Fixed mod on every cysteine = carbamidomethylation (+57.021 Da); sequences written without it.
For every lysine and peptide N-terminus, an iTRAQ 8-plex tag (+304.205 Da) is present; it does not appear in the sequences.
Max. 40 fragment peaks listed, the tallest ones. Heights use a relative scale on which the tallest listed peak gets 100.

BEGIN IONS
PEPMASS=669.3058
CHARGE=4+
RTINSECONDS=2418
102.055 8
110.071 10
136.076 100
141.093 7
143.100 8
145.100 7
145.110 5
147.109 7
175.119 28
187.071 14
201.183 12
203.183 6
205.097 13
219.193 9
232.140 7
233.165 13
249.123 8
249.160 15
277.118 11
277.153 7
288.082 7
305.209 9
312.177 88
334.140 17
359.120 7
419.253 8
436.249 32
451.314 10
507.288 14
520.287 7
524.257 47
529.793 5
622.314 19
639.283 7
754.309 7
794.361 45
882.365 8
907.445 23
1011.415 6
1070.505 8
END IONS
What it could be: {"MAN[Deamidated]GDLYLFGEFEQDDPDHR": 0.99}
Modifications: deamidation on N3
Formula: C110[13C]7H168N29[15N]O40S
Error: -0.7 ppm
Share of listed intensity explained: 84%
Source protein: Uncharacterized protein (MAE_17370, B0JW79)
Position in protein: 464-483
Protein's organism: Microcystis aeruginosa
Observed mass: 2673.194 Da
Assigned peaks:
- 102.06: E immonium
- 110.07: H immonium
- 136.08: Y immonium
- 175.12: y1+
- 187.07: internal-AN[Deamidated]
- 205.10: y3-H2O++
- 249.12: internal-EF-CO
- 249.16: internal-LY-CO
- 277.12: internal-EF
- 277.15: internal-LY
- 288.08: internal-N[Deamidated]GD
- 305.21: whole tag
- 312.18: y2+
- 334.14: internal-FGE
- 359.12: internal-QDD
- 436.25: b1+
- 507.29: b2+
- 524.26: y4+
- 622.31: b3+
- 639.28: y5+
- 754.31: y6+
- 794.36: b5+
- 882.37: y7+
- 907.45: b6+
- 1011.42: y8+
- 1070.51: b7+

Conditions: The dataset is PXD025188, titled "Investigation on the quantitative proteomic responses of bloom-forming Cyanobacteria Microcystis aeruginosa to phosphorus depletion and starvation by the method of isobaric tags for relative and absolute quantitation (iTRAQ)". In terms of species, the sample is from Microcystis aeruginosa. Sample conditions: strain: FACHB-905; material: cells; medium: BG-11 with varied phosphorus; time: 7 days; mixed conditions: phosphorus 5.4 mg/L (2 replicates), 0.054 mg/L (3 replicates), 0 mg/L (3 replicates); fraction: SCX fraction 9. The peptides come from proteins digested with trypsin. Spectra were recorded on Q Exactive HF using HCD fragmentation.